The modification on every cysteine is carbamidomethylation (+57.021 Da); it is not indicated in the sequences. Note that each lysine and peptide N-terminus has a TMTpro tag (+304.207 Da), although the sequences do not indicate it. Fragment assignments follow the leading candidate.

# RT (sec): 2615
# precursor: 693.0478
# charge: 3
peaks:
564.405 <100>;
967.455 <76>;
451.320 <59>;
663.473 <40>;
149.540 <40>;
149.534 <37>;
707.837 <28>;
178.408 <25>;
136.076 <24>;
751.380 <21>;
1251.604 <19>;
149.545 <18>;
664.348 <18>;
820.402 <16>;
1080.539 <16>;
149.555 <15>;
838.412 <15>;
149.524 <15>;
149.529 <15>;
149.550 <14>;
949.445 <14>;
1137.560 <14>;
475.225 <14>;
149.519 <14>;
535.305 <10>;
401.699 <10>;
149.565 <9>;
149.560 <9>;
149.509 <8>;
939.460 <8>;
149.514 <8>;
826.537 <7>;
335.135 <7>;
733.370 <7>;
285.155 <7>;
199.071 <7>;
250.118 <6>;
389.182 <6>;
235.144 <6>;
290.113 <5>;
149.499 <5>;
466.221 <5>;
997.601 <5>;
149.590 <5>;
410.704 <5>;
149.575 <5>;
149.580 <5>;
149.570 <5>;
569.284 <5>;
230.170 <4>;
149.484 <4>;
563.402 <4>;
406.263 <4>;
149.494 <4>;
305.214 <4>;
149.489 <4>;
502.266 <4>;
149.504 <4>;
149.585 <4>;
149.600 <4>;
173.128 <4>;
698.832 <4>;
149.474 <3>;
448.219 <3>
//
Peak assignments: 451.320 (y1+ +K), 564.405 (y2+ +I), 663.473 (y3+ +V), 826.537 (y4+ +Y), 997.601 (y6+ +GN), 406.263 (b1+ +T), 535.305 (b2+ +E), 664.348 (b3+ +E), 751.380 (b4+ +S), 838.412 (b5+ +S), 967.455 (b6+ +E), 1080.539 (b7+ +L), 1137.560 (b8+ +G), 1251.604 (b9+ +N), 733.370 (b4-H2O+), 820.402 (b5-H2O+), 949.445 (b6-H2O+), 939.460 (a6+), 285.155 (internal LGN), 335.135 (internal GNY), 448.219 (internal LGNY), 136.076 (immonium Y), 305.214 (cleaved tag)
Peptide: TEESSELGNYVIK
Match confidence: 0.99
Modified residues: only the fixed ones | Precursor error: -1.0 ppm | Explained intensity: 56% | Bond coverage: 12 of 12 | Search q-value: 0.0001 | Neutral mass: 2076.122 Da

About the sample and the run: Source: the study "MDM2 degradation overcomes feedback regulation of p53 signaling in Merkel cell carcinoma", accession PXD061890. Taxon: Homo sapiens. Protease for the digest: trypsin. Spectra were acquired by HCD fragmentation; the instrument was Orbitrap Fusion Lumos.